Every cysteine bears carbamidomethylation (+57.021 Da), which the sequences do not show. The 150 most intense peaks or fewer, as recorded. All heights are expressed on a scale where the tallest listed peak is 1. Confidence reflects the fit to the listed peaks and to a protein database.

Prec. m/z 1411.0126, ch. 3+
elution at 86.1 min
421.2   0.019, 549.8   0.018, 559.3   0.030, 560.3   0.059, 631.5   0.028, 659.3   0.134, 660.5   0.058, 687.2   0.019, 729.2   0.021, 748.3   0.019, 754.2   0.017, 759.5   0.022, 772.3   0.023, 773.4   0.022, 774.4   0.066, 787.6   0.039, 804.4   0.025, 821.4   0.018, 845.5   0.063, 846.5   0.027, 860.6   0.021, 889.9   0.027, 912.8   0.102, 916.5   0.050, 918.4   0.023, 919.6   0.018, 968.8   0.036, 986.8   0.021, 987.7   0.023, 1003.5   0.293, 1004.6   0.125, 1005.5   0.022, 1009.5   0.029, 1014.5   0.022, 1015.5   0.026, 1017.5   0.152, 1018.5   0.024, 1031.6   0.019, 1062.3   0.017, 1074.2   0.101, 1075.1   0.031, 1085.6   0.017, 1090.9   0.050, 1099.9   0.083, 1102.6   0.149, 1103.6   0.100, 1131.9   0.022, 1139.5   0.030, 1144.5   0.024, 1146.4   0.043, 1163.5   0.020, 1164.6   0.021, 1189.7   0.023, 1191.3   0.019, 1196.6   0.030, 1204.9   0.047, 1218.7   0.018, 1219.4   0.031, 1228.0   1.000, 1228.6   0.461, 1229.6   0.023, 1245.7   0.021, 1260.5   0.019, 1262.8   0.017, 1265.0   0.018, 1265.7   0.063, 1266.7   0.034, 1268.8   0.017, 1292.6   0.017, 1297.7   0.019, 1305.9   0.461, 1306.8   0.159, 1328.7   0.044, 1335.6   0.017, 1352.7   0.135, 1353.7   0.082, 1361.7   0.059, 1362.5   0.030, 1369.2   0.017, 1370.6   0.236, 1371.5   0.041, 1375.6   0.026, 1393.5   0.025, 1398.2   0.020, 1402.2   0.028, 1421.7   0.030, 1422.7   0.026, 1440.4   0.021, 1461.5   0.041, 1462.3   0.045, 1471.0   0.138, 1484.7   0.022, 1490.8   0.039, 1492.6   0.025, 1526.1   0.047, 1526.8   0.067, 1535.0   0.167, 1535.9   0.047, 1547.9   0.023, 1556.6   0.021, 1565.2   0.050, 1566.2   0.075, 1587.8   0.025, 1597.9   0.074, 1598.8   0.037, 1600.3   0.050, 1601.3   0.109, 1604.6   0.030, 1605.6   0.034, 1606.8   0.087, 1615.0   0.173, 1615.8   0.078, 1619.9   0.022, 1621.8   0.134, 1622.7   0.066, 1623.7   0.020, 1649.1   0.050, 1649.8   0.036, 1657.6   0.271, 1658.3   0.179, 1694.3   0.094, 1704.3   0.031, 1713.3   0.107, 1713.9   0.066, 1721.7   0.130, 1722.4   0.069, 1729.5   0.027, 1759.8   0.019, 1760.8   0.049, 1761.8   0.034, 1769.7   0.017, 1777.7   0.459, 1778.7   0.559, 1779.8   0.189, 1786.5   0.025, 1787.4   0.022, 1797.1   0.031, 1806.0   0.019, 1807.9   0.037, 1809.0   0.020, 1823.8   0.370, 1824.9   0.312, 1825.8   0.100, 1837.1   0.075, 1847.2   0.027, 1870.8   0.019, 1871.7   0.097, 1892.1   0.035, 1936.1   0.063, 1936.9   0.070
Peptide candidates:
1. TEMEWLQNMEEAERPPLLPIPENMSYVSAADVQAWR | good, 90%
PTMs: none
Chemical formula: C186H284N48O59S3
Monoisotopic mass: 4229.9860 Da
Error: +7.1 ppm
Explained intensity: 53%
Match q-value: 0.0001
Source protein: Kinteoplast poly(A) polymerase complex 1 subunit (Tb11.01.7510, Q381K1)
Location: 628-663
Taxon: Trypanosoma brucei
Neutral mass: 4230.016 Da
Peaks accounted for: y22++ at 1228.0; y23++ at 1305.9; b14 at 1777.7; y16 at 1823.8; y16 isotope at 1824.9; y9 at 1003.5; y29++ at 1657.6; y24++ at 1370.6; b28++ at 1658.3; b27++ at 1615.0; y27++ at 1535.0; y18++ at 1017.5; y10 at 1102.6; y12 at 1352.7; y5 at 659.3; b13 at 1621.8; y30++ at 1721.7; y9 isotope at 1004.6; y19++ at 1074.2; y10 isotope at 1103.6; b29++ at 1694.3; y12 isotope at 1353.7; y6 at 774.4; b13 isotope at 1622.7; y7 at 845.5; y11 at 1265.7; y4 at 560.3; y5 isotope at 660.5; b26++ at 1565.2; y28++ at 1600.3; y8 at 916.5; y11 isotope at 1266.7; b11 at 1421.7; b13-NH3 at 1604.6; y7 isotope at 846.5; b11 isotope at 1422.7; b12 at 1492.6; b6-H2O at 772.3; b7 at 918.4; b9 at 1163.5

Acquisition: Sample source (organism): Trypanosoma brucei brucei TREU927. Recorded for this sample: strain: TREU927; material: affinity-purified mitoribosomal small subunit assembly intermediate. The peptides result from digestion with trypsin. Instrument of acquisition: LTQ Orbitrap Elite. Fragment masses are of low resolution, good to about 0.5 m/z.